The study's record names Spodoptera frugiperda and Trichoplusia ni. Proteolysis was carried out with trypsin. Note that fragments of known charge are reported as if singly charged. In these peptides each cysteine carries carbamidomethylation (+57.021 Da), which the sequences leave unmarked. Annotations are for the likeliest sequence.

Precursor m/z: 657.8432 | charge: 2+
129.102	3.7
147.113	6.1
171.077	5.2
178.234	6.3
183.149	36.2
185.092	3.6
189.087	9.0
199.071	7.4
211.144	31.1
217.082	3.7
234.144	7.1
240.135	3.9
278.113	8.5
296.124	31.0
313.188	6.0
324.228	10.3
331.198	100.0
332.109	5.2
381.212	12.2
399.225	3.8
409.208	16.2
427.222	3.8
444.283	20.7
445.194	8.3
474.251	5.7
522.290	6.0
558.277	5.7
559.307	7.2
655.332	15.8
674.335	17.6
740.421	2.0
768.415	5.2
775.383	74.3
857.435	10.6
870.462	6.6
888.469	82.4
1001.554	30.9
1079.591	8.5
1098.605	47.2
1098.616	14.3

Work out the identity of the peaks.
mz,ion
129.102,y1-H2O
147.113,y1
183.149,int(PL-CO)
185.092,int(SP)
189.087,a2
199.071,b2-H2O
211.144,int(PL)
217.082,b2
234.144,y2
296.124,b3-H2O
313.188,y3-H2O
324.228,int(PLL)
331.198,y3
332.109,int(TDD)
399.225,a4
409.208,b4-H2O
427.222,b4
444.283,y4
445.194,int(LTDD)
522.290,b5-H2O
559.307,y5
655.332,int(PLLTDD)
674.335,y6
775.383,y7
870.462,y8-H2O
888.469,y8
1001.554,y9
1098.605,y10

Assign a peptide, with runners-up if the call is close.
ESPLLTDDIPSK (confident)

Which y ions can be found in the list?
y1, y2, y3, y4, y5, y6, y7, y8, y9 and y10.

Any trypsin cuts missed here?
No, none.

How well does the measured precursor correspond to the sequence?
Since the calculated m/z is 657.8430, the error works out to +0.3 ppm.

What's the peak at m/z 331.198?
m/z 331.198 is y3: the last 3 residues (PSK), charge 1+.